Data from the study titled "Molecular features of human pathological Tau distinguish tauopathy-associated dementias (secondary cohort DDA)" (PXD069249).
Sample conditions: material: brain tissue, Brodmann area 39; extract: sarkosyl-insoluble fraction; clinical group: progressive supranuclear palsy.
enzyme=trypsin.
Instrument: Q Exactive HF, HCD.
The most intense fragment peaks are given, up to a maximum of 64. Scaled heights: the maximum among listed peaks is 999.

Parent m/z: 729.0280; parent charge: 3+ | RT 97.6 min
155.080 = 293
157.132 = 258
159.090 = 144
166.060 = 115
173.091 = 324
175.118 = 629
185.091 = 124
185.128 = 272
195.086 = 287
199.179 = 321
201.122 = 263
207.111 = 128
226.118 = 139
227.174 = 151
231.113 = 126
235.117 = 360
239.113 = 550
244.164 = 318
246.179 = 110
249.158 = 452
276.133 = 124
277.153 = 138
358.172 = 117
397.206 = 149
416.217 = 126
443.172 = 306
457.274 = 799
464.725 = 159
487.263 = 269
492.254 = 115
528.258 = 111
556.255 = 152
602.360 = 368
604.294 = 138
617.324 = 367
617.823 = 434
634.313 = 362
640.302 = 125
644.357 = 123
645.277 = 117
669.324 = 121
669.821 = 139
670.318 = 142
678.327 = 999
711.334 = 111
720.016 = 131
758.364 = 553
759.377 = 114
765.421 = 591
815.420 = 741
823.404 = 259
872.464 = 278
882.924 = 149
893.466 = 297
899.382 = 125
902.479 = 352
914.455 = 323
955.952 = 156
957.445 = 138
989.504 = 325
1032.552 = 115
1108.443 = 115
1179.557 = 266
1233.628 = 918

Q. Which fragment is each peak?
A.
- y10, 1233.63
- y14^2+, 815.42
- y1, 175.12
- y6, 765.42
- b2, 239.11
- y10^2+ isotope, 617.82
- y5, 602.36
- y10^2+, 617.32
- y7, 902.48
- y8, 989.50
- b4, 443.17
- b8, 823.40
- b5, 556.26
- PGLE internal, 397.21
- b5-64, 492.25
- a5, 528.26

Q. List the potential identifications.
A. THGM(ox)LPGLEPFSHYTLNVR, 0.90

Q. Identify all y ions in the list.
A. y1, y5, y6, y7, y8, y10 and y14.

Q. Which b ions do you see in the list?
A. b2, b4, b5 and b8.

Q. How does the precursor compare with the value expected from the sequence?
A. Calculated m/z 729.0335 implies an error of -7.5 ppm.

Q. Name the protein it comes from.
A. Neuronal cell adhesion molecule (NRCAM, Q92823), residues 911 to 929.